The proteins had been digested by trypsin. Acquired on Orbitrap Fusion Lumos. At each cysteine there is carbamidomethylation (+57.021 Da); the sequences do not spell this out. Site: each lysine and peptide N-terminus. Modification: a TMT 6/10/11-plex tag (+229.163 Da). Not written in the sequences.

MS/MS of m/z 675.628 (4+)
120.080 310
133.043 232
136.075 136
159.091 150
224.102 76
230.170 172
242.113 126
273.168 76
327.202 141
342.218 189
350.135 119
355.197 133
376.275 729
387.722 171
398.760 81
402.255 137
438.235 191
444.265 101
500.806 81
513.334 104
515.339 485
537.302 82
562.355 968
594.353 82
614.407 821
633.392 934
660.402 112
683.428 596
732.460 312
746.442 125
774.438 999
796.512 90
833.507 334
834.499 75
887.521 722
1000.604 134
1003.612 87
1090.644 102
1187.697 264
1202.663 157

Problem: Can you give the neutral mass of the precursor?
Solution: Take the m/z, subtract 1.00728, multiply what remains by 4, and you get 2698.483 Da.

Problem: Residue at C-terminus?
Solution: Lysine, symbol K.

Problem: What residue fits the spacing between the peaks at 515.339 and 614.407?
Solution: The gap equals 99.068 and corresponds to valine (V), which has a residue mass of 99.068.

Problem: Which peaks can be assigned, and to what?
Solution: 376.275 is y(1), 562.355 is y(2), 633.392 is y(3), 732.460 is y(4), 833.507 is y(5), 1003.612 is y(7), 1090.644 is y(8), 1187.697 is y(9), 594.353 is y(9)++, 402.255 is b(2), 515.339 is b(3), 614.407 is b(4), 774.438 is b(5), 887.521 is b(6), 1000.604 is b(7), 1202.663 is b(9), 273.168 is y(2)-NH3++, 746.442 is a(5), 224.102 is PSG-H2O internal, 242.113 is PSG internal, 350.135 is SDF internal, 355.197 is PSGL internal, 120.080 is immonium F, 133.043 is immonium C(cam), 136.075 is immonium Y, 159.091 is immonium W, 230.170 is tag ion

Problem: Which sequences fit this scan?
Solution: ATLVCLISDFYPSGLTVAWK
Confidence in the match: near certain

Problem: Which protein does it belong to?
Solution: Ig lambda variable (A0A291NHA2), residues 159 to 178; the same sequence is also encoded elsewhere (other genes: 46).

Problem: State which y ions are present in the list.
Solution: y1, y2, y3, y4, y5, y7, y8 and y9.

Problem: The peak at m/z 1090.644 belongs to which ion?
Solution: The peak at m/z 1090.644 is y(8): the last 8 residues (SGLTVAWK), charge 1+.